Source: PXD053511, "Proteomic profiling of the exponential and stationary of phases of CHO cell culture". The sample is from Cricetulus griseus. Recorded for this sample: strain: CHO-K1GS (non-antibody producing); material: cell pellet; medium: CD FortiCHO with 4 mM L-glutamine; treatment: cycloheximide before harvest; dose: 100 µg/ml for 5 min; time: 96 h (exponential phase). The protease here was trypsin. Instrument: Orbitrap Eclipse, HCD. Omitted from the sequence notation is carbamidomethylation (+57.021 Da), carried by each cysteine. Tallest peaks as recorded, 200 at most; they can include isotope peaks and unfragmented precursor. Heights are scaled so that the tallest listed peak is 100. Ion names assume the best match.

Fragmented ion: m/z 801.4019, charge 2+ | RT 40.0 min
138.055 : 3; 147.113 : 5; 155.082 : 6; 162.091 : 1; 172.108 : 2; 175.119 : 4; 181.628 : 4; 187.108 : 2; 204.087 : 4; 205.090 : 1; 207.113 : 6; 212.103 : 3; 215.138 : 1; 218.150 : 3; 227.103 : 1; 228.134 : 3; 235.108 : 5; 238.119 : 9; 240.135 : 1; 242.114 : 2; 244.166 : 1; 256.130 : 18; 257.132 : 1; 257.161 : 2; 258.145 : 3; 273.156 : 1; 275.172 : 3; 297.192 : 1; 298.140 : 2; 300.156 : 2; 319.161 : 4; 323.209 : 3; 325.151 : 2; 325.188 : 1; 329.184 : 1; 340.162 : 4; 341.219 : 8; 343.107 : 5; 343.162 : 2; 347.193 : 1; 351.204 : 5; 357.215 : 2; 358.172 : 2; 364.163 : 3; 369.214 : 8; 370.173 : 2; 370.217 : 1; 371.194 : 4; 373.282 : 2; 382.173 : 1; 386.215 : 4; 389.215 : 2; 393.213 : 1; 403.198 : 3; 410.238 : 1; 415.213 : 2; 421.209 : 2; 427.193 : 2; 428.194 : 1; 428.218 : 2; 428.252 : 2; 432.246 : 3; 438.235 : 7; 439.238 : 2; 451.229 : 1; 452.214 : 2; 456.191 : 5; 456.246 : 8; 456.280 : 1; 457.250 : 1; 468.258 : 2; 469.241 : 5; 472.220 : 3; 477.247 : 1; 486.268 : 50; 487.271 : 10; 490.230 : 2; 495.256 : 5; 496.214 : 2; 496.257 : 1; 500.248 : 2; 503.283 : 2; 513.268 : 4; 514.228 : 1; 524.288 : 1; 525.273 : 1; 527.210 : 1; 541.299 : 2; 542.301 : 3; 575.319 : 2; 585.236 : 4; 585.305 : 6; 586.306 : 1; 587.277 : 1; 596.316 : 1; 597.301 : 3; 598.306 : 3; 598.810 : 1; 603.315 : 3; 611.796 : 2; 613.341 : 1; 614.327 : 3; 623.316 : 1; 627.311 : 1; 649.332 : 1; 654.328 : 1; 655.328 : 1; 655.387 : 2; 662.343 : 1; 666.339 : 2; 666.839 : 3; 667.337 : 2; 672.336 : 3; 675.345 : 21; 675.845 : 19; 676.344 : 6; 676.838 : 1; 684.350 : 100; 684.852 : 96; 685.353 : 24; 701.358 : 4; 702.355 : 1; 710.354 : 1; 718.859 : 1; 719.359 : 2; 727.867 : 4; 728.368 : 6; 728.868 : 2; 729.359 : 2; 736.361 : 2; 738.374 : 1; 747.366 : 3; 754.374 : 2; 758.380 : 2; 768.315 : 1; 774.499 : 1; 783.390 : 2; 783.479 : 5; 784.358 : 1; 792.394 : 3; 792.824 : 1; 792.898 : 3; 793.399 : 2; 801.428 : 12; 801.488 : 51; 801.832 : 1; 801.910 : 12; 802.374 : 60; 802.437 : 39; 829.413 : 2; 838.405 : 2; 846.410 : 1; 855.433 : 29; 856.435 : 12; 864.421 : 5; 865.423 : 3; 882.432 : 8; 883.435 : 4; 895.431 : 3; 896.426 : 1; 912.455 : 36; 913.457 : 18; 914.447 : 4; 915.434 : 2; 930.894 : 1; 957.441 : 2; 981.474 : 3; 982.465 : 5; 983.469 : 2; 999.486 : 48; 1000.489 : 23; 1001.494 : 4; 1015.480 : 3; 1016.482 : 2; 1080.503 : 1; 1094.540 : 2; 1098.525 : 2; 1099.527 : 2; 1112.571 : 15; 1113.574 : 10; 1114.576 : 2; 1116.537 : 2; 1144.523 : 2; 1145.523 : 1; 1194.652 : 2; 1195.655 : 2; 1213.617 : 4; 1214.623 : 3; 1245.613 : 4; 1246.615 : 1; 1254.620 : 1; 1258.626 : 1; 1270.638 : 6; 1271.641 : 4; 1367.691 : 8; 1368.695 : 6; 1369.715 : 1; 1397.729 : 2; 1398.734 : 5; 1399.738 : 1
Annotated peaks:
| m/z | ion |
|---|---|
| 147.113 | y1 |
| 275.172 | y2 |
| 389.215 | y3 |
| 486.268 | y4 |
| 614.327 | y5 |
| 701.358 | y6 |
| 758.380 | y7 |
| 855.433 | y8 |
| 428.218 | y8++ |
| 912.455 | y9 |
| 999.486 | y10 |
| 500.248 | y10++ |
| 1112.571 | y11 |
| 1213.617 | y12 |
| 1270.638 | y13 |
| 1367.691 | y14 |
| 684.350 | y14++ |
| 727.867 | y15++ |
| 235.108 | b2 |
| 490.230 | b5 |
| 603.315 | b6 |
| 747.366 | b8 |
| 1116.537 | b12 |
| 257.161 | y2-H2O |
| 258.145 | y2-NH3 |
| 468.258 | y4-H2O |
| 469.241 | y4-NH3 |
| 597.301 | y5-NH3 |
| 838.405 | y8-NH3 |
| 895.431 | y9-NH3 |
| 981.474 | y10-H2O |
| 982.465 | y10-NH3 |
| 627.311 | y13-NH3++ |
| 675.345 | y14-H2O++ |
| 718.859 | y15-H2O++ |
| 719.359 | y15-NH3++ |
| 472.220 | b5-H2O |
| 585.305 | b6-H2O |
| 672.336 | b7-H2O |
| 729.359 | b8-H2O |
| 1098.525 | b12-H2O |
| 207.113 | a2 |
| 575.319 | a6 |
| 792.394 | prec-H2O++ |
| 155.082 | PG internal |
| 212.103 | PN internal |
| 215.138 | TL internal |
| 238.119 | PGT-H2O internal |
| 242.114 | SPG internal |
| 256.130 | PGT internal |
| 340.162 | QPN internal |
| 343.162 | SPGT internal |
| 369.214 | PGTL internal |
| 370.173 | PGSQ internal |
| 427.193 | SQPN internal |
| 456.246 | PGTLS internal |
| 513.268 | PGTLSG internal |
| 257.132 | PGT internal isotope |
| 370.217 | PGTL internal isotope |
| 457.250 | PGTLS internal isotope |
| 487.271 | y4 isotope |
| 586.306 | b6-H2O isotope |
| 675.845 | y14-H2O++ isotope |
| 676.344 | y14-H2O++ 2nd isotope |
| 684.852 | y14++ isotope |
| 685.353 | y14++ 2nd isotope |
| 702.355 | y6 isotope |
| 792.898 | prec-H2O++ isotope |
| 793.399 | prec-H2O++ 2nd isotope |
| 856.435 | y8 isotope |
| 913.457 | y9 isotope |
| 983.469 | y10-NH3 isotope |
| 1000.489 | y10 isotope |
| 1001.494 | y10 2nd isotope |
| 1099.527 | b12-H2O isotope |
| 1113.574 | y11 isotope |
| 1114.576 | y11 2nd isotope |
| 1214.623 | y12 isotope |
| 1271.641 | y13 isotope |
| 1368.695 | y14 isotope |
Top hit: FSPGTLSGPGSQPNQK (confidence 99%)
Mods: none
Molecular formula: C69H108N20O24
Calculated mass: 1600.7845 Da
Matched intensity: 62%
Bonds covered: 15 of 15
Residues the ladder does not order: none
Looks chimeric with: DVDQETGEDLNPNR/2 at m/z 801.36, with y1 175.119, y3 386.215, y5 613.341, y6 728.368, y9 1015.480, y10 1144.523